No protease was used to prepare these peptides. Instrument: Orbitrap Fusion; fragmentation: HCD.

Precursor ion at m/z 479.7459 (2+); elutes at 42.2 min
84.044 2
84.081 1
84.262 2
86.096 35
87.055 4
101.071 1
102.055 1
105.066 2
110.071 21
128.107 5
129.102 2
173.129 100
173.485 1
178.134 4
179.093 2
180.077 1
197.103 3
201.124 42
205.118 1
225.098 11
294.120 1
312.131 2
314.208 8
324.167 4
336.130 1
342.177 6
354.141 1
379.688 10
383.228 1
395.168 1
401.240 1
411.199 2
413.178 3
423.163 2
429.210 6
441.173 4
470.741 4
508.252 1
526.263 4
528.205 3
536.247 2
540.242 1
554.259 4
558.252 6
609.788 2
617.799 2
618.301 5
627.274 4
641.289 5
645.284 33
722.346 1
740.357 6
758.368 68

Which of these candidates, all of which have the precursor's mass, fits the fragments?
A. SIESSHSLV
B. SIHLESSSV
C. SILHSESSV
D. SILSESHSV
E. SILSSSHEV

Answer: D, SILSESHSV. b and y ions matched in the spectrum: 4 for A, 4 for B, 6 for C, 10 for D and 7 for E.

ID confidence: firm, 99%
Marked peaks:
- 205.118: y2
- 342.177: y3
- 429.210: y4
- 558.252: y5
- 645.284: y6
- 758.368: y7
- 379.688: y7 2+
- 201.124: b2
- 314.208: b3
- 401.240: b4
- 324.167: y3-H2O
- 411.199: y4-H2O
- 540.242: y5-H2O
- 627.274: y6-H2O
- 740.357: y7-H2O
- 383.228: b4-H2O
- 173.129: a2
- 470.741: parent-H2O 2+
- 197.103: int. SH-CO
- 225.098: int. SH
- 294.120: int. SHS-H2O
- 312.131: int. SHS
- 336.130: int. ESH-H2O
- 354.141: int. ESH
- 441.173: int. SESH
- 84.044: imm E-H2O
- 86.096: imm L/I
- 102.055: imm E
- 110.071: imm H